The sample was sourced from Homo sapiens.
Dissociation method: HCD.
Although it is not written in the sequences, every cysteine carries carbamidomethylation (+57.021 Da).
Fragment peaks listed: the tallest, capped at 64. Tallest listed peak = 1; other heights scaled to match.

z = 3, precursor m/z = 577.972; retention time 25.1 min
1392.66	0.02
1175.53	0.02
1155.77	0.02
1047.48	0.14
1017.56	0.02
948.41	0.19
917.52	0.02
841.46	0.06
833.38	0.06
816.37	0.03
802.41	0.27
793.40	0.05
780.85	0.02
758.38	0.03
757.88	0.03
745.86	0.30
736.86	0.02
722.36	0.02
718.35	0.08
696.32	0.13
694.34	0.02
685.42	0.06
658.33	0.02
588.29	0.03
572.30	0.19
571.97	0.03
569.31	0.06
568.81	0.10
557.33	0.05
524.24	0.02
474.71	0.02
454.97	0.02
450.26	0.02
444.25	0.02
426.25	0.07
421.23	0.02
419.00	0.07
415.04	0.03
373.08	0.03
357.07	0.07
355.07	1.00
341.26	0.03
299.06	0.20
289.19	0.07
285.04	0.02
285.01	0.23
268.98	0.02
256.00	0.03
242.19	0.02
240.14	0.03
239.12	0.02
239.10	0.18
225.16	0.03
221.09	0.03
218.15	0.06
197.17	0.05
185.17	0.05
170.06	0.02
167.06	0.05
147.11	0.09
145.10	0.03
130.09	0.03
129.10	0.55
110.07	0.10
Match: KLVSEKVDDYEHAAK, 99%
Modifications: none | Chemical formula: C76H122N20O26 | Calculated monoisotopic mass: 1730.8839 Da | Matched intensity: 53% | Bonds covered: 12 of 14 | From protein: mRNA cap guanine-N(7) methyltransferase (RNMT, O43148) | Species: Homo sapiens | Measured neutral mass: 1730.894 Da
Fragment ions:
1392.66	0.02 [unassigned]
1175.53	0.02 [unassigned]
1155.77	0.02 [unassigned]
1047.48	0.14 [y9]
1017.56	0.02 [unassigned]
948.41	0.19 [y8]
917.52	0.02 [unassigned]
841.46	0.06 [unassigned]
833.38	0.06 [y7]
816.37	0.03 [unassigned]
802.41	0.27 [y14++]
793.40	0.05 [b14++]
780.85	0.02 [unassigned]
758.38	0.03 [b13++ M+1]
757.88	0.03 [b13++]
745.86	0.30 [y13++]
736.86	0.02 [y13-H2O++]
722.36	0.02 [b12++]
718.35	0.08 [y6]
696.32	0.13 [y12++]
694.34	0.02 [unassigned]
685.42	0.06 [b6]
658.33	0.02 [unassigned]
588.29	0.03 [y10++]
572.30	0.19 [precursor-NH3+++]
571.97	0.03 [precursor-H2O+++]
569.31	0.06 [unassigned]
568.81	0.10 [unassigned]
557.33	0.05 [b5]
524.24	0.02 [y9++]
474.71	0.02 [y8++]
454.97	0.02 [unassigned]
450.26	0.02 [b8++]
444.25	0.02 [int(VSEK)]
426.25	0.07 [y4]
421.23	0.02 [unassigned]
419.00	0.07 [unassigned]
415.04	0.03 [unassigned]
373.08	0.03 [unassigned]
357.07	0.07 [unassigned]
355.07	1.00 [unassigned]
341.26	0.03 [b3]
299.06	0.20 [unassigned]
289.19	0.07 [y3]
285.04	0.02 [unassigned]
285.01	0.23 [unassigned]
268.98	0.02 [unassigned]
256.00	0.03 [unassigned]
242.19	0.02 [b2]
240.14	0.03 [unassigned]
239.12	0.02 [unassigned]
239.10	0.18 [unassigned]
225.16	0.03 [b2-NH3]
221.09	0.03 [unassigned]
218.15	0.06 [y2]
197.17	0.05 [unassigned]
185.17	0.05 [unassigned]
170.06	0.02 [unassigned]
167.06	0.05 [unassigned]
147.11	0.09 [y1]
145.10	0.03 [y3++]
130.09	0.03 [y1-NH3]
129.10	0.55 [y1-H2O]
110.07	0.10 [imm(H)]